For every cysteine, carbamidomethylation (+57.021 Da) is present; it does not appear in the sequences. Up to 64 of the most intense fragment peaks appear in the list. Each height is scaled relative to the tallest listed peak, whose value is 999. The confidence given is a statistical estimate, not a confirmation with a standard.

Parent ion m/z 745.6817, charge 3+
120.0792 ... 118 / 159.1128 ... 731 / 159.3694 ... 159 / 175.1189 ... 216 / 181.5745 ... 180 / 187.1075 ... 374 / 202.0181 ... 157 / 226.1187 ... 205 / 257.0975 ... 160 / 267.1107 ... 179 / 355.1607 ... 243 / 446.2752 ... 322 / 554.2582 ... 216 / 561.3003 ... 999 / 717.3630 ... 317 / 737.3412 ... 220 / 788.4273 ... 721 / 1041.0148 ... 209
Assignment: SVTPQEAQSSNGNM(ox)NLDSAIR
Reliability: 90%
Runners-up: none
Mods: oxidation on M14
Elemental formula: C88H147N29O37S
Calculated mass: 2234.0233 Da
Precursor error: -0.0 ppm
Bond coverage: 5 of 20
Protein match: mRNA-decapping enzyme 1A (LOC113499084, A0A7E5W3M3)
Residues: 250-270
Neutral mass: 2234.023 Da
Residues the ladder does not order: S1-V2, T3-M14, N15-L16, S18-I20
What each peak is: 159.11 a2; 175.12 y1; 187.11 b2; 226.12 PQ internal; 355.16 PQE internal; 446.28 y4; 554.26 PQEAQ internal; 561.30 y5; 788.43 y7

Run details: Species in the dataset: Spodoptera frugiperda and Trichoplusia ni. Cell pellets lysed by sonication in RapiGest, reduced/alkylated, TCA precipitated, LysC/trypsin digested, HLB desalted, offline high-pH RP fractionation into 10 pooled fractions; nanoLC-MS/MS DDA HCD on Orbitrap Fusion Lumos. Experimental condition: strain: High Five; material: cells; extract: tryptic peptides, high pH reversed-phase prefractionated; method: MaxQuant Andromeda peak list, HCD FTMS. Protease for the digest: trypsin. Peaks come from MaxQuant's processed lists, in which most multiply charged fragments are given as 1+.